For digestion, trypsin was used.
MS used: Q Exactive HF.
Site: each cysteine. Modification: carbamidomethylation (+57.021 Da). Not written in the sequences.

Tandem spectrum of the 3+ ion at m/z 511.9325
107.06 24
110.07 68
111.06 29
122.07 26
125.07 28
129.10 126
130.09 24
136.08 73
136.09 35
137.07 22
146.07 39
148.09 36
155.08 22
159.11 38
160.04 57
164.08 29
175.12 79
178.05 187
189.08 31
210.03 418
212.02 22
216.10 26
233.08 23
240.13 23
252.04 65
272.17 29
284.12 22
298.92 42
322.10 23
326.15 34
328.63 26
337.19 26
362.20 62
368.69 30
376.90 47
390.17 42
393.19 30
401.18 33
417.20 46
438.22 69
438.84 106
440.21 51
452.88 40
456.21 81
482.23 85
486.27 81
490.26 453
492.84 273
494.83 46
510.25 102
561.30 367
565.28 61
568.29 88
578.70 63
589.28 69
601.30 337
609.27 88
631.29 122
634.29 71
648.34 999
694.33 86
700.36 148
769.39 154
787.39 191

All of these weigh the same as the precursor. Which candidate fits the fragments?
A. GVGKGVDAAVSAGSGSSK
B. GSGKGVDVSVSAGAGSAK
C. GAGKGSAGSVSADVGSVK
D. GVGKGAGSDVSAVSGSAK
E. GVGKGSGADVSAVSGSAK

Choose B, GSGKGVDVSVSAGAGSAK. Count the b and y ions that match: 2 for A, 9 for B, 2 for C, 3 for D and 4 for E.

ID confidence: secure
Peaks accounted for:
- y1-H2O+, 129.10
- y1-NH3+, 130.09
- internal SAG, 216.10
- y4+, 362.20
- b6+, 486.27
- y6+, 490.26
- y7+, 561.30
- b7+, 601.30
- y8+, 648.34
- b17++, 694.33
- b8+, 700.36
- b9-H2O+, 769.39
- b9+, 787.39